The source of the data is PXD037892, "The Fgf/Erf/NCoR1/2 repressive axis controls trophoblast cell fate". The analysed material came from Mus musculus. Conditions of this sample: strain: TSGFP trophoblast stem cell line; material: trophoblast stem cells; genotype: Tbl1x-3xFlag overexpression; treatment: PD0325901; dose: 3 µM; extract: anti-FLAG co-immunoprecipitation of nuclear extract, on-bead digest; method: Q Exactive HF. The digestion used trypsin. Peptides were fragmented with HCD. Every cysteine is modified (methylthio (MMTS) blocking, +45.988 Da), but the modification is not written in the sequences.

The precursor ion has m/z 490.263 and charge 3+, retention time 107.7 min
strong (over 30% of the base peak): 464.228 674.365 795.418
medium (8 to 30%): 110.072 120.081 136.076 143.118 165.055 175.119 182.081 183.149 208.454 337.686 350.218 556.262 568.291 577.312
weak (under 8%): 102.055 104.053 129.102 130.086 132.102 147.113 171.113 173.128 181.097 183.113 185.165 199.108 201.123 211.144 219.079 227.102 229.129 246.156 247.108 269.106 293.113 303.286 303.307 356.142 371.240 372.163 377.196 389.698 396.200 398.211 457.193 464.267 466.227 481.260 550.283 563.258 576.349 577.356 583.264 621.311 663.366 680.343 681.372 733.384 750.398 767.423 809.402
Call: VLHMSLNPISMAR (0.99)
Modified residues: none; From protein: Mitotic spindle assembly checkpoint protein MAD1 (Mad1l1, Q9WTX8); Measured neutral mass: 1467.767 Da; Order not fixed by the main ion series: V1-H3
Assigned peaks:
* 175.119 = y1
* 246.156 = y2
* 377.196 = y3
* 464.228 = y4
* 577.312 = y5
* 674.365 = y6
* 337.686 = y6^2
* 350.218 = b3
* 481.260 = b4
* 568.291 = b5
* 681.372 = b6
* 795.418 = b7
* 398.211 = b7^2
* 229.129 = y2-NH3
* 550.283 = b5-H2O
* 663.366 = b6-H2O
* 389.698 = b7-NH3^2
* 185.165 = a2
* 767.423 = a7
* 173.128 = int SL-CO
* 183.113 = int SL-H2O
* 183.149 = int PI-CO
* 201.123 = int SL
* 211.144 = int PI
* 219.079 = int MS
* 269.106 = int HM
* 104.053 = M immonium
* 110.072 = H immonium